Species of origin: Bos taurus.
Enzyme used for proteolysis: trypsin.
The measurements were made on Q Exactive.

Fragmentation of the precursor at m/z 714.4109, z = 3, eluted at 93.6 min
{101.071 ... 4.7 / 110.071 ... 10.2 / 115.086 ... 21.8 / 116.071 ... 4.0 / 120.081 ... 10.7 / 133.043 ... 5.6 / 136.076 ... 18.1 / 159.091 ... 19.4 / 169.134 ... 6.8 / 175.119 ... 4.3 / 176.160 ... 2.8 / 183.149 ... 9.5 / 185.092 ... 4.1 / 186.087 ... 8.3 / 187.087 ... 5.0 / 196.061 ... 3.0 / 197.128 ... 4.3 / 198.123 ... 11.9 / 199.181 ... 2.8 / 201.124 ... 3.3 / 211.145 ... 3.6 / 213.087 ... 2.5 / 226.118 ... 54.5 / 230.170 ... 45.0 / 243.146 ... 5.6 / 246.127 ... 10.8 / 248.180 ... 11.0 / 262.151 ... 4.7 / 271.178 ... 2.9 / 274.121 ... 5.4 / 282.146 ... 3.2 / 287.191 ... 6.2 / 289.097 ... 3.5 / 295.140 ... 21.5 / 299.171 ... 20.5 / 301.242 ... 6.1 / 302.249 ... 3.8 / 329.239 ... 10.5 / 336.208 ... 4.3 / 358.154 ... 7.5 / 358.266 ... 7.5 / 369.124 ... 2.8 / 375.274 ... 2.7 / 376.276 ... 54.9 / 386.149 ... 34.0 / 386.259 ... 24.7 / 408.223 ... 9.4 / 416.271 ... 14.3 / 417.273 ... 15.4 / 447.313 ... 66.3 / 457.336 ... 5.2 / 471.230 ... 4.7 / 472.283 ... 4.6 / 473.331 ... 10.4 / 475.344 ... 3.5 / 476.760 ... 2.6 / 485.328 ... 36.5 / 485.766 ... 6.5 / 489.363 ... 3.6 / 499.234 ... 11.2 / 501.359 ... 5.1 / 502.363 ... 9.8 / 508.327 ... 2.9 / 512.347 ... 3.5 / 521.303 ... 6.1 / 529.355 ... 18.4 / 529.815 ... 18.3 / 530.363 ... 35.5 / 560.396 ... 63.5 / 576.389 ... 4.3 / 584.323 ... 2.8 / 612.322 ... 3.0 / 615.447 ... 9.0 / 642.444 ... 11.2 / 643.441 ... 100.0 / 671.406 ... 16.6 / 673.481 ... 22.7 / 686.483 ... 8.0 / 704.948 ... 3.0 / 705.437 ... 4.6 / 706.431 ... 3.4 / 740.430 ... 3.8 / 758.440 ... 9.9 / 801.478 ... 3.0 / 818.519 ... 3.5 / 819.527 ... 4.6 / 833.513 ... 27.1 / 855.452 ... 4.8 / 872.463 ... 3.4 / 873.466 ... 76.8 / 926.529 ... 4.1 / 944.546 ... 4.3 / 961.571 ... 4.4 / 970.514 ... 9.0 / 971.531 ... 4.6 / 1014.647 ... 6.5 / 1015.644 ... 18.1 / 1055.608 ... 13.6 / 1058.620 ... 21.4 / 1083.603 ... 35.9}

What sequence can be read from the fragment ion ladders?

At charge 3+, a precursor m/z of 714.4109 gives a neutral mass of 2140.211 Da.

y ions: C-terminus first, starting mass water plus a proton (19.018):
y1 376.276: +357.258 = K(+229.16)
y2 447.313: +71.037 = A
y3 560.396: +113.083 = L/I
y4 673.481: +113.085 = L/I
y5 833.513: +160.032 = C(+57.02)
y6 961.571: +128.058 = Q
y7 1058.620: +97.049 = P
From the end of the y ladder to the whole peptide (MH+): 1082.60 = an unread stretch

b series from the N-terminal end, starting value H+ (1.007):
b1 287.191: +286.184 = G with the terminal +229.16
b2 386.259: +99.068 = V
b3 485.328: +99.069 = V
b4 671.406: +186.078 = W
b5 758.440: +87.034 = S
b6 873.466: +115.026 = D
b7 970.514: +97.048 = P
b8 1083.603: +113.089 = L/I

The peptide (tmt)-GVVWSDPLPQC(cam)IIAK(tmt) is the match, with a theoretical mass of 2140.212 Da. The mass differences alone cannot distinguish L from I.

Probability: 99%
Peaks accounted for:
* 873.47 = b(6)
* 447.31 = y(2)
* 560.40 = y(3)
* 376.28 = y(1)
* 226.12 = internal PQ
* 230.17 = whole tag
* 485.33 = b(3)
* 1083.60 = b(8)
* 386.15 = internal PQC(cam)
* 833.51 = y(5)
* 386.26 = b(2)
* 673.48 = y(4)
* 1058.62 = y(7)
* 159.09 = W immonium
* 529.82 = y(7)++
* 671.41 = b(4)
* 1055.61 = a(8)
* 198.12 = internal PQ-CO
* 499.23 = internal LPQC(cam)
* 758.44 = b(5)
* 183.15 = internal PL-CO
* 970.51 = b(7)
* 358.27 = a(2)
* 287.19 = b(1)
* 521.30 = y(7)-NH3++
* 133.04 = C(cam) immonium
* 274.12 = internal WS
* 457.34 = a(3)
* 855.45 = b(6)-H2O
* 101.07 = Q immonium
* 961.57 = y(6)
* 944.55 = y(6)-NH3
* 185.09 = internal DP-CO
* 740.43 = b(5)-H2O
* 211.15 = internal PL
* 289.10 = internal QC(cam)
* 612.32 = internal PQC(cam)II
* 213.09 = internal DP